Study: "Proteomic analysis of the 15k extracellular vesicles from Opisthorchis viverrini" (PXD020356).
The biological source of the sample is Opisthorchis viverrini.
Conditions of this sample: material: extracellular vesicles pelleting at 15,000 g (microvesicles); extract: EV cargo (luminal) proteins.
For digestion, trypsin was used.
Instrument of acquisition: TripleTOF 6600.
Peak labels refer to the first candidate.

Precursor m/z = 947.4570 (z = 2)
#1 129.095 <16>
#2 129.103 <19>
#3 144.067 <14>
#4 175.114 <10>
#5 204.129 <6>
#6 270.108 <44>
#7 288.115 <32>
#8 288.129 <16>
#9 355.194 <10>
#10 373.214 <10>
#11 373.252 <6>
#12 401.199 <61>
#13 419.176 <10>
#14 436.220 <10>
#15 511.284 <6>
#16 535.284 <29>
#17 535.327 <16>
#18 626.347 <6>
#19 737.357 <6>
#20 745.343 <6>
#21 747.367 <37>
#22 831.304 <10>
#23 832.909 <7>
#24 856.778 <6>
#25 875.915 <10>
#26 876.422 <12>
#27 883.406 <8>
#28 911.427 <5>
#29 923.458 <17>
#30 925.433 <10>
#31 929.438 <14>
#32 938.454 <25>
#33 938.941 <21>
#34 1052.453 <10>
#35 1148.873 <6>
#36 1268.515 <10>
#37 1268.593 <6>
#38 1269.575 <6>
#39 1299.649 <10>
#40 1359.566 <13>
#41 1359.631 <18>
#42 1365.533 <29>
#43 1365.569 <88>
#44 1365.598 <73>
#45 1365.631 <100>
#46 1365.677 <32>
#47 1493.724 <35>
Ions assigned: 144.07 b1 | 270.11 b3-18 | 288.12 b3 | 401.20 b4 | 511.28 b5-18 | 626.35 b6 | 747.37 y12^2 | 875.92 y15^2 | 876.42 y15^2+i | 923.46 y7 | 938.45 precursor-18^2 | 938.94 precursor-17^2 | 1359.63 b12 | 1365.60 y11 | 1493.72 y12
Candidate: [Acetyl]-TSGIKPSEEC[Carbamidomethyl]LDVFNR
Reliability: fairly high
Other possibilities: none found
Modified residues: acetylation on the N-terminus and carbamidomethylation on C10; Precursor mass error: +3.0 ppm; Explained intensity: 43%; Species: Opisthorchis viverrini; Measured neutral mass: 1892.899 Da; Stretches of unproven order: S2-G3, S7-E9, C10-D12, V13-R16